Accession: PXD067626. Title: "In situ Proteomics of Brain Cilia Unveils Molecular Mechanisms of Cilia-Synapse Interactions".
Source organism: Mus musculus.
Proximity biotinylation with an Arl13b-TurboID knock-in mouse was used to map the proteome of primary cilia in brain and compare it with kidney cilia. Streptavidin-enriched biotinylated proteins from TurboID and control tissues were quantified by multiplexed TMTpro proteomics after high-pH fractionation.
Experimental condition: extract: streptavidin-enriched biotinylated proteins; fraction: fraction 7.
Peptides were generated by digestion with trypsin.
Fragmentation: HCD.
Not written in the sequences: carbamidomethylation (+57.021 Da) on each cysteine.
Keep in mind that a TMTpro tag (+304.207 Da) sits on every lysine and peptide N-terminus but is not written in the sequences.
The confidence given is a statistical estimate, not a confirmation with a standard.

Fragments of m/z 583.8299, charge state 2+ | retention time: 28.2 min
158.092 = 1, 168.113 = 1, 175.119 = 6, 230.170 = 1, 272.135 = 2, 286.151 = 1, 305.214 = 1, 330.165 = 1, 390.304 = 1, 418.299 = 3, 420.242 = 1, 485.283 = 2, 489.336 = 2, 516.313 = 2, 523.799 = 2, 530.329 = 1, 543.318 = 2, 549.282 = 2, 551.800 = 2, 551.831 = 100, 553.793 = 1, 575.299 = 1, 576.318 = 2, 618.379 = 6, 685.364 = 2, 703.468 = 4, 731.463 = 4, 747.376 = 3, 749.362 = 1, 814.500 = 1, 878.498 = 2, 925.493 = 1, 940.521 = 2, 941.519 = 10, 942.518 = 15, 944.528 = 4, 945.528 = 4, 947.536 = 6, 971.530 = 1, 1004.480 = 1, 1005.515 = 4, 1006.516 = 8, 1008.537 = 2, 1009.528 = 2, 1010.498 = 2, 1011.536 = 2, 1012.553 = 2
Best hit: LAEIM[Oxidation]NR [0.90]
Precursor mass error: +0.2 ppm
Explained intensity: 62%
Bonds covered: 6 of 6
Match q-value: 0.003
Order not fixed by the main ion series: none
Fragment ions: 158.092 is y1-17, 175.119 is y1, 272.135 is y2-17, 305.214 is intact tag, 390.304 is a1, 418.299 is b1, 485.283 is y4-64, 489.336 is b2, 549.282 is y4, 551.831 is parent-64^2, 618.379 is b3, 685.364 is y6-64, 703.468 is a4, 731.463 is b4, 749.362 is y6, 814.500 is b5-64, 878.498 is b5